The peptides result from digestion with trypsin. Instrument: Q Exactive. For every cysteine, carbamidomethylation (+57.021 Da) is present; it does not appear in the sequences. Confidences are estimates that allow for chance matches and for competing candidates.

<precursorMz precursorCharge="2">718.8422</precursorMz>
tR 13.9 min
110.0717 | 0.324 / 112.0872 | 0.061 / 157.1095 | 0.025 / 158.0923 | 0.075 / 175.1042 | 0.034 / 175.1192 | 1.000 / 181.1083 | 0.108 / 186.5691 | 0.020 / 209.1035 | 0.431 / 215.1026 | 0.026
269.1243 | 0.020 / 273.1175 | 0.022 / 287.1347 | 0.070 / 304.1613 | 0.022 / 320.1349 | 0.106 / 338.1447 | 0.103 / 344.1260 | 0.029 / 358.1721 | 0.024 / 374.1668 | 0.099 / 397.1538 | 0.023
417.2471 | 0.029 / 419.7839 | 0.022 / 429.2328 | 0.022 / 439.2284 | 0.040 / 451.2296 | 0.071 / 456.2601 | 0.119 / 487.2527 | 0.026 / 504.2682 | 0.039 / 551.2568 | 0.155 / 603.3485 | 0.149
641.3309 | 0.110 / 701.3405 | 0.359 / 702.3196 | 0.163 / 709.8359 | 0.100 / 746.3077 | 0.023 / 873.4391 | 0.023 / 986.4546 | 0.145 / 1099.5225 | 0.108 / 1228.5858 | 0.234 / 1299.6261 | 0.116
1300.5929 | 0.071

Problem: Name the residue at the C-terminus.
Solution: R (arginine).

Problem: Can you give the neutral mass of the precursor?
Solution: Neutral mass = 2 × (m/z − 1.00728) = 1435.670 Da.

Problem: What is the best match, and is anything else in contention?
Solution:
* HAELSEEGGAPPSR | firm

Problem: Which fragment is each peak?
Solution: 110.07 [imm. H], 112.09 [imm. R-NH3], 157.11 [y1-H2O], 158.09 [y1-NH3], 175.12 [y1], 181.11 [a2], 209.10 [b2], 320.13 [b3-H2O], 338.14 [b3], 439.23 [y4-NH3], 451.23 [b4], 456.26 [y4], 641.33 [y7], 709.84 [parent-H2O++], 986.45 [y10], 1099.52 [y11], 1228.59 [y12], 1299.63 [y13]

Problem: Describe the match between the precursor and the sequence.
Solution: From the calculated m/z, 718.8419, an error of +0.5 ppm follows.

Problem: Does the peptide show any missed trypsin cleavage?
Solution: The peptide contains none.

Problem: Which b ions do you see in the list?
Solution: b2, b3 and b4.

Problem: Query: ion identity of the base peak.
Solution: The ion y1 gives the peak at m/z 175.1192; it corresponds to the last residue (R), charge 1+.